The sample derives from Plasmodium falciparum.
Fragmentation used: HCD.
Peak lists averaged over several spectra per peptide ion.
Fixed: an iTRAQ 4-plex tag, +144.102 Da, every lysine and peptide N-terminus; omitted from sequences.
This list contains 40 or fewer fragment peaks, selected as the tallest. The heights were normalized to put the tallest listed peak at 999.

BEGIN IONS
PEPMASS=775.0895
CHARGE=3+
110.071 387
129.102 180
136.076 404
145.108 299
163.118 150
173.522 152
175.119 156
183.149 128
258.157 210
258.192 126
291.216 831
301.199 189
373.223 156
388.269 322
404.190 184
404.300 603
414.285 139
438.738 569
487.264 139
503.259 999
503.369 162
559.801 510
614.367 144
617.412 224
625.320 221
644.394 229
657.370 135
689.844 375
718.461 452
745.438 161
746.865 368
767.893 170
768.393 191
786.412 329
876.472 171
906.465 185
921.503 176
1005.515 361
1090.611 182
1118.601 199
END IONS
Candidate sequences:
  TKNEDEIMENLTNVIK (99%)
Elemental formula: C91[13C]9H171N24[15N]3O33S
Share of listed intensity explained: 58%
Cleavages seen: 11 of 15
Fragment assignments:
145.108,cleaved tag
291.216,y1
404.300,y2
438.738,b5(2+)
503.259,b6(2+)
503.369,y3
559.801,b7(2+)
617.412,y4
625.320,b8(2+)
689.844,b9(2+)
718.461,y5
746.865,b10(2+)
876.472,b5
1005.515,b6
1090.611,a7
1118.601,b7